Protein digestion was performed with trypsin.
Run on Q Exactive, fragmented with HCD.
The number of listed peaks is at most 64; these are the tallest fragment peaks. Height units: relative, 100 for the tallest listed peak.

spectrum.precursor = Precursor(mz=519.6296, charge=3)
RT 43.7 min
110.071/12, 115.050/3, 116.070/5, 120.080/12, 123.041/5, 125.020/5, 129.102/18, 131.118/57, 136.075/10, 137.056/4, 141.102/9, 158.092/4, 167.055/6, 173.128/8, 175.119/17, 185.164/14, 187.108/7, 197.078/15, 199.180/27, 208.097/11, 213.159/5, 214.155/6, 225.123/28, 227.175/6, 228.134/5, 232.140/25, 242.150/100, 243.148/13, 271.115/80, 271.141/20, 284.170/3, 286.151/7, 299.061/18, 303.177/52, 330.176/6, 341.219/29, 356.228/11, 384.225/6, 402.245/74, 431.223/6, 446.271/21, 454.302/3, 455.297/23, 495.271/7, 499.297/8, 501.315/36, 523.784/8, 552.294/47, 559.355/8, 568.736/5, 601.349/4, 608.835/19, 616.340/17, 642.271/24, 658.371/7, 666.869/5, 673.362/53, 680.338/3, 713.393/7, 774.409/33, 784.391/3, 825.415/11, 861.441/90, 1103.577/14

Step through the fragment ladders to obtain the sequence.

At charge 3+, a precursor m/z of 519.6296 gives a neutral mass of 1555.867 Da.

The y ions, taken from the C-terminus, build up from water plus a proton (19.018):
y1 175.119: +156.101 = R
y2 232.140: +57.021 = G
y3 303.177: +71.037 = A
y4 402.245: +99.068 = V
y5 501.315: +99.070 = V
y6 616.340: +115.025 = D
y7 673.362: +57.022 = G
y8 774.409: +101.047 = T
y9 861.441: +87.032 = S
y? 1103.577: +242.136 = a mass that would fit E + L/I, or K + N
MH+ exceeds the last y ion by 453.30, corresponding to an unresolved gap

b ladder as read from the N-terminus, with a proton (1.007) as the base:
b2 242.150: +241.143 = a mass that would fit L/I + Q
b3 341.219: +99.069 = V
b4 454.302: +113.083 = L/I

Combined: [241.143]VL[242.136]STGDVVAGR. These steps give only the mass of each gap. Leu and Ile weigh the same, so both are written L.

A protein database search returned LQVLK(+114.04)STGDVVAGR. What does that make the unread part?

- LQ: calculated 241.143, observed 241.143
- K(+114.04): calculated 242.138, observed 242.136
Whole peptide: calculated 1555.868 Da, measured 1555.867.

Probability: 0.99
Annotated peaks: 158.092 (y1-NH3); 175.119 (y1); 185.164 (int. VL-CO); 213.159 (int. VL); 214.155 (a2); 225.123 (b2-NH3); 228.134 (int. QV); 232.140 (y2); 242.150 (b2); 286.151 (y3-NH3); 303.177 (y3); 330.176 (int. K(+114.04)S); 341.219 (b3); 356.228 (int. LK(+114.04)); 402.245 (y4); 431.223 (y9++); 454.302 (b4); 455.297 (int. VLK(+114.04)); 501.315 (y5); 552.294 (y10++); 608.835 (y11++); 616.340 (y6); 658.371 (y12++); 673.362 (y7); 713.393 (y13-H2O++); 774.409 (y8); 861.441 (y9); 1103.577 (y10)